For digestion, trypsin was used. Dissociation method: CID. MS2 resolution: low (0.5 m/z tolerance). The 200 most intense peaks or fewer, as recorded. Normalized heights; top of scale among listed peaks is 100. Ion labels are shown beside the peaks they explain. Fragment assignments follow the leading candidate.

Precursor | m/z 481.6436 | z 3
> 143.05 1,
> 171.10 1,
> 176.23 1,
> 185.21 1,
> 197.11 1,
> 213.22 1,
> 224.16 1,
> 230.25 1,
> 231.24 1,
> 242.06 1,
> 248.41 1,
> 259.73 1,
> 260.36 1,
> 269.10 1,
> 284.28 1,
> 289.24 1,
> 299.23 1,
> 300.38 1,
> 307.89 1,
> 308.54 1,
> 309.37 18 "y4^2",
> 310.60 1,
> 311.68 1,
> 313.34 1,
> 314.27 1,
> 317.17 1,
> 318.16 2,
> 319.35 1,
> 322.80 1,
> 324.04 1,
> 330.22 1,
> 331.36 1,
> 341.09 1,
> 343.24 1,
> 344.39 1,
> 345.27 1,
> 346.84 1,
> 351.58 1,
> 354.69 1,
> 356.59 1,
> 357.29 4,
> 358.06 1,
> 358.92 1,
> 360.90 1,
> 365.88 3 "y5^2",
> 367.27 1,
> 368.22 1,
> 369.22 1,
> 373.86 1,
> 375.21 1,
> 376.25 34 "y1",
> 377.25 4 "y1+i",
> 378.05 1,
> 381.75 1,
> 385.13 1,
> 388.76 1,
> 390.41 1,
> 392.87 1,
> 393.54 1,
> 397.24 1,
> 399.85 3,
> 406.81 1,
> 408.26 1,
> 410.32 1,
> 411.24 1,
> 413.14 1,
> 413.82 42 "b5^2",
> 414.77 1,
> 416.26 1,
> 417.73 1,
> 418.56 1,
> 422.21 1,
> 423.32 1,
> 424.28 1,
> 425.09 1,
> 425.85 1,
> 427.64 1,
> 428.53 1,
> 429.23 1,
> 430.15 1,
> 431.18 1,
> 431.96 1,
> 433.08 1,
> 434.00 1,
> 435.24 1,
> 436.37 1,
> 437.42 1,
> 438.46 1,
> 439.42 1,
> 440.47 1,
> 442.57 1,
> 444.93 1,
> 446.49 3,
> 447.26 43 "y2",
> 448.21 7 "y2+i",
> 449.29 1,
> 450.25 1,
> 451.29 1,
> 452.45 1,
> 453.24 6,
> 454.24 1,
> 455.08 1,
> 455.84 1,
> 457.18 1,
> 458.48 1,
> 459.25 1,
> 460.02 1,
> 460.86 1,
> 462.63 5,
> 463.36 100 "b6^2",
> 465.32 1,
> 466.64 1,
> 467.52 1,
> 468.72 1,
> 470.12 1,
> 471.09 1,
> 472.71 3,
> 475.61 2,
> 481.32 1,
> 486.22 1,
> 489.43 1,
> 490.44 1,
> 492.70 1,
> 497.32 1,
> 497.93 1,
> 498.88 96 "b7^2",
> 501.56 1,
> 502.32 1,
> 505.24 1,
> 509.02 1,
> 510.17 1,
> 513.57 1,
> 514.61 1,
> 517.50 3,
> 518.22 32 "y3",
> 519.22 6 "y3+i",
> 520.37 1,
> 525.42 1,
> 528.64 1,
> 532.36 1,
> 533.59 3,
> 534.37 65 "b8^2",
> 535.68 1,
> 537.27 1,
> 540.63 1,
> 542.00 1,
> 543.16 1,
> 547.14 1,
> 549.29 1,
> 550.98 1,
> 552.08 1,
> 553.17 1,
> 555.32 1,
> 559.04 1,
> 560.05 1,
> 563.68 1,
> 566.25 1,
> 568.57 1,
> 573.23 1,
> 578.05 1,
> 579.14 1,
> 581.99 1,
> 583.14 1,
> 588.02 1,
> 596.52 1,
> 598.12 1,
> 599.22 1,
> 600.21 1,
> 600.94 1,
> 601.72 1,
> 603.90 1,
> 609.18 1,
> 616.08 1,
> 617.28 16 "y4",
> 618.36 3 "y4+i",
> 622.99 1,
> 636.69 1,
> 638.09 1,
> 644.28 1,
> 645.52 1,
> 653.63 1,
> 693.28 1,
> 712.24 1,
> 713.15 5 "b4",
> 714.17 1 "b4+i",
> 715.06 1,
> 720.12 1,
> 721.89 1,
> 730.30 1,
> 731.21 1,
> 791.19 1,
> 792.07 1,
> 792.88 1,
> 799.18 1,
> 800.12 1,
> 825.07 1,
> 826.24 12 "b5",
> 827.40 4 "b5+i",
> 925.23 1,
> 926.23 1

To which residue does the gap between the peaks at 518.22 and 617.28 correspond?
With a residue mass of 99.07, valine (V) matches the gap of 99.06.

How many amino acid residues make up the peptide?
9 residues long.

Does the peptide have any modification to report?
The answer is yes: a TMT 6/10/11-plex tag on the N-terminus, carbamidomethylation on C3 and a TMT 6/10/11-plex tag on K9.

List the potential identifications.
(tmt)-IPC(cam)LIVAAK(tmt)
Confidence in the match: confident, 99%
Other candidates: -